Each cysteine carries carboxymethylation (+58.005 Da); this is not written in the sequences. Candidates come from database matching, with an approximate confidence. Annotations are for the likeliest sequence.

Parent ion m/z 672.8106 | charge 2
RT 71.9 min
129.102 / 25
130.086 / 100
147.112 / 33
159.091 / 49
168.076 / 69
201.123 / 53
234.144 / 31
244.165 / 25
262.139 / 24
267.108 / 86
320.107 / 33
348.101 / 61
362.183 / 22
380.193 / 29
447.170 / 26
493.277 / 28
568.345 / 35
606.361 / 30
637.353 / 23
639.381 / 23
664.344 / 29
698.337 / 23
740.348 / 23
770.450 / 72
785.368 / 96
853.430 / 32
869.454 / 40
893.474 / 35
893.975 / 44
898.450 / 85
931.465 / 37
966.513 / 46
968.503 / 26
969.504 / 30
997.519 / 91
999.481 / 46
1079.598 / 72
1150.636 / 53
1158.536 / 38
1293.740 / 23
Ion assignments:
147.112  y1 +K
234.144  y2 +S
698.337  y6
785.368  y7 +S
898.450  y8 +I
997.519  y9 +V
1158.536  y10 +C
348.101  b2 +WC
447.170  b3 +V
129.102  y1-H2O
130.086  y1-NH3
320.107  a2
159.091  W immonium
Best match: WCVISTAEYSK
Estimated probability: 99%
PTMs: only the fixed ones; Calculated mass: 1343.6068 Da; Explained intensity: 40%; Bonds covered: 7 of 10; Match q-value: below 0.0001; Measured neutral mass: 1343.607 Da

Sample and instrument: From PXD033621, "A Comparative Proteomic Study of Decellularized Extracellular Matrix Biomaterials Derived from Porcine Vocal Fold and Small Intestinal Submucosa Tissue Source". The specimen is from Sus scrofa. Conditions of this sample: material: vocal fold; treatment: native (not decellularized). Peptides were produced with trypsin as the protease. MS/MS acquired on Orbitrap Fusion.